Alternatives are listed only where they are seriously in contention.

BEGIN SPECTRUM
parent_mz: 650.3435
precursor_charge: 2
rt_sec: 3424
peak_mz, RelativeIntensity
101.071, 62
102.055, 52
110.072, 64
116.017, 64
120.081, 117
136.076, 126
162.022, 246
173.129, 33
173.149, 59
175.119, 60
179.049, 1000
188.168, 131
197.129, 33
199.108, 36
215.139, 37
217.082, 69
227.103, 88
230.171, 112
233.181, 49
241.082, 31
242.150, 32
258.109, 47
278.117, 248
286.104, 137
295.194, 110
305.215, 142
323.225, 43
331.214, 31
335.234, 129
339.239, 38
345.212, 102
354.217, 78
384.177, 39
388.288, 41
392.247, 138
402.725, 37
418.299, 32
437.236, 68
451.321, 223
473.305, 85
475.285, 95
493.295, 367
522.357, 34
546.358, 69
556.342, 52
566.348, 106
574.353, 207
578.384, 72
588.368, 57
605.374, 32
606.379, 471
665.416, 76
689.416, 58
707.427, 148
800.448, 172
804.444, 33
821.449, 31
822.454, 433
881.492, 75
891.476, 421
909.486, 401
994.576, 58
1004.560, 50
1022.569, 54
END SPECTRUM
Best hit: [TMTpro]-STLTDSLVC[Carbamidomethyl], probability 99%
PTMs: a TMTpro tag on the N-terminus and carbamidomethylation on C9 | Calculated mass: 1298.6713 Da | Cleavages seen: 8 of 8 | Organism: Homo sapiens | Precursor neutral mass: 1298.672 Da | Termini: one end was not made by the enzyme | Stretches of unproven order: none
Fragment ions: y1 at 179.05, internal-TL-18 at 197.13, internal-TL at 215.14, internal-TD at 217.08, y2 at 278.12, intact tag at 305.22, b1 at 392.25, b2-18 at 475.29, b2 at 493.30, a3 at 578.38, b3-18 at 588.37, b3 at 606.38, b4-18 at 689.42, b4 at 707.43, b5-18 at 804.44, b5 at 822.45, a6 at 881.49, b6-18 at 891.48, b6 at 909.49, a7 at 994.58, b7-18 at 1004.56, b7 at 1022.57

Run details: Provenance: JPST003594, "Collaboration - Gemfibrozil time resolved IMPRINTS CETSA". The specimen is from Homo sapiens. The proteins underwent trypsin digestion. The instrument in this experiment was Q Exactive; ions were fragmented by HCD.